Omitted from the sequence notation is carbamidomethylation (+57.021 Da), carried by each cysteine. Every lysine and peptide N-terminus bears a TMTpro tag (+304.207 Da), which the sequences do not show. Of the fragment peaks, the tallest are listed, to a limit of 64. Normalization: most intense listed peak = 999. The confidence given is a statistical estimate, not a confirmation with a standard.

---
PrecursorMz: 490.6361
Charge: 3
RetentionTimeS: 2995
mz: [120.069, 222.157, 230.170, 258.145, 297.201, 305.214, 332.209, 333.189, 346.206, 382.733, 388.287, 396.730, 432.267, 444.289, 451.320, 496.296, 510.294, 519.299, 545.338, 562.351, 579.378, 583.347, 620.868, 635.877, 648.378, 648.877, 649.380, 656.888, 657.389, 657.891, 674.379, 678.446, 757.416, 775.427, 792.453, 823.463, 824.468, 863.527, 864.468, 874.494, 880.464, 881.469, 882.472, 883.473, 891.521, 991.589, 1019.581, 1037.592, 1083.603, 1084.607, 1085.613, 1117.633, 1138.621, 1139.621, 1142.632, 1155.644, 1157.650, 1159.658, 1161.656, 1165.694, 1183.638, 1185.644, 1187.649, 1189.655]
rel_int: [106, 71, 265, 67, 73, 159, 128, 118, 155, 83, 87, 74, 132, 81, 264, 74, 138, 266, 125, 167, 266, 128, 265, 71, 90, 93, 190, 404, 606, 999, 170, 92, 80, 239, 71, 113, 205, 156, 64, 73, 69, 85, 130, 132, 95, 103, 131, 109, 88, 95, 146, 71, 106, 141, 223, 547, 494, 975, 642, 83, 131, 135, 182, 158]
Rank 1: TRETVQK (confidence 40%); else RTETVQK (confidence 20%); else another sequence or form (confidence 40%)
More than one peptide fits the precursor and some of the fragments.
Peak identities, taking the likeliest candidate:
305.214	whole tag
346.206	b3++
396.730	b4++
451.320	y1
510.294	b6++
545.338	b2-NH3
562.351	y2-NH3
579.378	y2
674.379	b3-NH3
678.446	y3
775.427	b4-NH3
792.453	b4
863.527	a5
874.494	b5-NH3
891.521	b5
991.589	a6
1019.581	b6

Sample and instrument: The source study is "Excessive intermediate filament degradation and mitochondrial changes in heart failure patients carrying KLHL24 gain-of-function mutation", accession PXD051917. Species sampled: Homo sapiens. enzyme=trypsin. Instrument = Orbitrap Exploris 480; fragmentation = HCD.